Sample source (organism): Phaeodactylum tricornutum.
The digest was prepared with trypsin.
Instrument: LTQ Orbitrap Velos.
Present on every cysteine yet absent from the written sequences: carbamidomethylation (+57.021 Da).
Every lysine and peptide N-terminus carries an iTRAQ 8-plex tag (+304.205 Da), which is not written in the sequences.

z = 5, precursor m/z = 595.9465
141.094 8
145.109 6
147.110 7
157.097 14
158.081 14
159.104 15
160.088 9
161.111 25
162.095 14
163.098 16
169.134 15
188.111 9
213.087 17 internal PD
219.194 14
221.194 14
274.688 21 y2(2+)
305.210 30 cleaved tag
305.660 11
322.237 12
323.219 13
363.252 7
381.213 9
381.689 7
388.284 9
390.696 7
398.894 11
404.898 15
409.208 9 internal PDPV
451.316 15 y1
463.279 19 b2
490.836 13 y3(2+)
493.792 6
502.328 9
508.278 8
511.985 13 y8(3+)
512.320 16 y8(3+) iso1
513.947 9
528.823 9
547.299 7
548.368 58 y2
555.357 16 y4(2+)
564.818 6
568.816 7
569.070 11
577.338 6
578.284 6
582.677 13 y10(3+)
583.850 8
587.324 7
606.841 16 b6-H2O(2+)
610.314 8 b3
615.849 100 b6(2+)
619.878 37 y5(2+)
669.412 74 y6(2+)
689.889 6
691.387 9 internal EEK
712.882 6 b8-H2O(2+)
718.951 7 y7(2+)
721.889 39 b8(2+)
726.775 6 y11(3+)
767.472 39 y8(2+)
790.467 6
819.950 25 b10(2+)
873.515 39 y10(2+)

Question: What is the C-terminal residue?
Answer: Lysine (K).

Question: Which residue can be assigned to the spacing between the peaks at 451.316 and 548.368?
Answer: The separation is 97.052, consistent with proline (P) at residue mass 97.053.

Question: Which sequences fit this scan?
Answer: SAM[Oxidation]TSKPDPVVEEKPK
Assignment confidence: 0.99